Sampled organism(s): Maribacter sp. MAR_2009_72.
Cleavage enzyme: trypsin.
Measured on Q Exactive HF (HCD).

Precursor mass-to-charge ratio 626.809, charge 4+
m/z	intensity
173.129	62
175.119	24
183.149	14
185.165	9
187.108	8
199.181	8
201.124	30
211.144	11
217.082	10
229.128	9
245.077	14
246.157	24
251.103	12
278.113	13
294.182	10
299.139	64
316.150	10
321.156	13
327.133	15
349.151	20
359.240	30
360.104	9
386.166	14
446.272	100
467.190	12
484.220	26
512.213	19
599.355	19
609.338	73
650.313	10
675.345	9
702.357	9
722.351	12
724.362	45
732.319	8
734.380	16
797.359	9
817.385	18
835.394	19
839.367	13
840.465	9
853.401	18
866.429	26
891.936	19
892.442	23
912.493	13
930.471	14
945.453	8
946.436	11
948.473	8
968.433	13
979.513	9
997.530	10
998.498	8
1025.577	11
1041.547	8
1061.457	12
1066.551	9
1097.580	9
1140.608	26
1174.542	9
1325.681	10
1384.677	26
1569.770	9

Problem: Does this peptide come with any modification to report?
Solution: None.

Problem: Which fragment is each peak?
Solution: 175.119 y1 +R | 246.157 y2 +A | 359.240 y3 +I | 446.272 y4 +S | 609.338 y5 +Y | 724.362 y6 +D | 853.401 y7 +E | 968.433 y8 +D | 835.394 y14(2+) | 891.936 y15(2+) +I | 948.473 y16(2+) +L | 327.133 b2 +YY | 512.213 b5 +GGA | 722.351 b7 +PL | 229.128 y2-NH3 | 299.139 a2 | 484.220 a5 | 173.129 int(SI-CO) | 183.149 int(PL-CO) | 201.124 int(SI) | 211.144 int(PL) | 217.082 int(DE-CO) | 245.077 int(DE) | 251.103 int(YS) | 278.113 int(YGG) | 349.151 int(YGGA) | 360.104 int(DED) | 892.442 y15(2+)+i

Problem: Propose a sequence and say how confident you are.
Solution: YYGGAPLIDRPYGLDEDYSIAR
Conf.: 0.99
Alternatives: none found

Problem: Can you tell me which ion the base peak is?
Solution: Ion: y4. m/z: 446.272. Corresponds to the last 4 residues (SIAR), charge 1+.

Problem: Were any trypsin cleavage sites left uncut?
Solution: Missed sites: 0.

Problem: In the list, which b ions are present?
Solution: b2, b5 and b7.

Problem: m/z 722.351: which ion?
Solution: The annotation at m/z 722.351 is b7, which stands for the first 7 residues (YYGGAPL), charge 1+.